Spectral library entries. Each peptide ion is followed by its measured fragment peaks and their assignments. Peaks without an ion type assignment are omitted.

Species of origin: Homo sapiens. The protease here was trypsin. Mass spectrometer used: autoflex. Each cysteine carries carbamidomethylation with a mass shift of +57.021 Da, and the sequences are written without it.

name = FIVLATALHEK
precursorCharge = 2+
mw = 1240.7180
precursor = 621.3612
mass | int (%) | assignment
233.161 | 40 | a2
258.143 | 4 | y2-H2O
261.158 | 13 | b2
360.227 | 15 | b3
413.213 | 16 | y3
432.755 | 5 | y8-H2O^2+
441.748 | 12 | y8^2+
473.312 | 5 | b4
526.296 | 9 | y4
597.338 | 12 | y5
680.367 | 4 | y6-H2O
698.383 | 41 | y6
769.420 | 100 | y7
864.498 | 7 | y8-H2O
882.504 | 59 | y8
963.563 | 11 | y9-H2O
981.576 | 69 | y9
1094.641 | 5 | y10
Probability correct: 99%